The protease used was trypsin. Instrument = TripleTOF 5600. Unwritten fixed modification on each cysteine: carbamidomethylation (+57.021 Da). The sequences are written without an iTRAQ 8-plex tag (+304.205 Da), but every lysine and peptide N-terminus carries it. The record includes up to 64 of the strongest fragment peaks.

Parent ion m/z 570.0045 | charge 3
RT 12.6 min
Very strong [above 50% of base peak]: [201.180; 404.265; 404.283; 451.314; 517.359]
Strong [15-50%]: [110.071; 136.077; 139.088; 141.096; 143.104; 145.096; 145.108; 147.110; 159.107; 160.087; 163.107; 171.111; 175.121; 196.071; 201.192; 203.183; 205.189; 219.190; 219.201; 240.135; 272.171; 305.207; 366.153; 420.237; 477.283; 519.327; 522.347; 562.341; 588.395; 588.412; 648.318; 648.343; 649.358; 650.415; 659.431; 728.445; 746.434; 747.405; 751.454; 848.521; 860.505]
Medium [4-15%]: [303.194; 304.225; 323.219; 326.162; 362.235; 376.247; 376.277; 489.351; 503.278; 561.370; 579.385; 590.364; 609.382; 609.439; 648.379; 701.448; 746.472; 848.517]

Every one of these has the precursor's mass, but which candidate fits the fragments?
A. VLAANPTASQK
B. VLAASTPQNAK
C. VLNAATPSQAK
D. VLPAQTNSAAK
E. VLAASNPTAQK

VLAASNPTAQK, listed as E.

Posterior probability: 99%
Peak assignments:
m/z 451.314: y1
m/z 579.385: y2
m/z 650.415: y3
m/z 751.454: y4
m/z 848.517: y5
m/z 404.283: b1
m/z 517.359: b2
m/z 588.395: b3
m/z 659.431: b4
m/z 746.472: b5
m/z 860.505: b6
m/z 562.341: y2-NH3
m/z 728.445: b5-H2O
m/z 376.277: a1